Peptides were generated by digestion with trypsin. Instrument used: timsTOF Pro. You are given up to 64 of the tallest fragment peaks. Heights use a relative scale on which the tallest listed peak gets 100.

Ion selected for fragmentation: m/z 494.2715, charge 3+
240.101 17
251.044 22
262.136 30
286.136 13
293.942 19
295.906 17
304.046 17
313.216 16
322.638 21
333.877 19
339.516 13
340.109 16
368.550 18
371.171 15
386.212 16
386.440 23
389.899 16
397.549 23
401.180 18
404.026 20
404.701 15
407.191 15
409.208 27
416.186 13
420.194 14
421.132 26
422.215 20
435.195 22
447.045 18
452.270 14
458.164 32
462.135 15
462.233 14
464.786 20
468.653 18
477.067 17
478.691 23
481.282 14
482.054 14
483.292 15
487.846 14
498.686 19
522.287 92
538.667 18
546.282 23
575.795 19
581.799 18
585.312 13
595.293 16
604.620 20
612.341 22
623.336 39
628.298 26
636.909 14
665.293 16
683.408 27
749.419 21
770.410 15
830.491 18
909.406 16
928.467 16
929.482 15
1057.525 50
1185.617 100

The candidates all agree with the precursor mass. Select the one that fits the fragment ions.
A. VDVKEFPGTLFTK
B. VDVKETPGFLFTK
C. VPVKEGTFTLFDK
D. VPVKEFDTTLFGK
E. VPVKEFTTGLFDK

VPVKEGTFTLFDK, option C.

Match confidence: 99%
Explained peaks: y2 262.136 | internal-GTFT 407.191 | y3 409.208 | y4 522.287 | y5 623.336 | y6 770.410 | y8 928.467 | y9 1057.525 | y10 1185.617